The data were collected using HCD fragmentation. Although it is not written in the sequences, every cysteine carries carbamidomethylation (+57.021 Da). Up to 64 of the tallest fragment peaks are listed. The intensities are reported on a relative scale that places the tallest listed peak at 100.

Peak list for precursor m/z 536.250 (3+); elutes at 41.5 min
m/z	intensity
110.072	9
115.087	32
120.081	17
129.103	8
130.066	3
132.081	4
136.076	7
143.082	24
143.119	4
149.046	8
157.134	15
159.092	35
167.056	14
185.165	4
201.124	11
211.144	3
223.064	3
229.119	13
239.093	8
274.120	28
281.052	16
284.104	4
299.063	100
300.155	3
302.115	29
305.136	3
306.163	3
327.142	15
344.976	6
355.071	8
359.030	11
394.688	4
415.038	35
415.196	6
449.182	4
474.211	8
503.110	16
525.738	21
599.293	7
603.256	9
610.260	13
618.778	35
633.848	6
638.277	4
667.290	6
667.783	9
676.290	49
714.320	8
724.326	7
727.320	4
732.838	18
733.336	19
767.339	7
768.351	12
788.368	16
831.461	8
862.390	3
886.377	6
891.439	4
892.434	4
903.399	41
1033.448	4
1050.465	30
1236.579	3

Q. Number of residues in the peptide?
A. Its length is 14 residues.

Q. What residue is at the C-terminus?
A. N, asparagine.

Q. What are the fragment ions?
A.
y3 +HGN: 327.142
y4 +F: 474.211
y5 +E: 603.256
y7 +GK: 788.368
y7^2: 394.688
y8 +D: 903.399
y9 +F: 1050.465
y9^2: 525.738
y10^2 +W: 618.778
y11^2 +D: 676.290
y12^2 +I: 732.838
y13^2 +A: 768.351
b2 +AA: 143.082
y6-NH3: 714.320
y8-NH3: 886.377
y9-NH3: 1033.448
y10-NH3^2: 610.260
y11-H2O^2: 667.290
y11-NH3^2: 667.783
y12-NH3^2: 724.326
a2: 115.087
int(ID-CO): 201.124
int(ID): 229.119
int(DW-CO): 274.120
int(AID): 300.155
int(DW): 302.115
int(IDW): 415.196
int(DWF): 449.182
H immonium: 110.072
F immonium: 120.081
W immonium: 159.092
y12^2 isotope: 733.336

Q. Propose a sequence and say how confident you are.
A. AAIDWFDGKEFHGN
Match confidence: 99%

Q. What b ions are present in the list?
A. b2.

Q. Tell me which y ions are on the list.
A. y3, y4, y5, y7, y8, y9, y10, y11, y12 and y13.

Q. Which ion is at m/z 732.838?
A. m/z 732.838 is labelled y12^2, which refers to the last 12 residues (IDWFDGKEFHGN), charge 2+.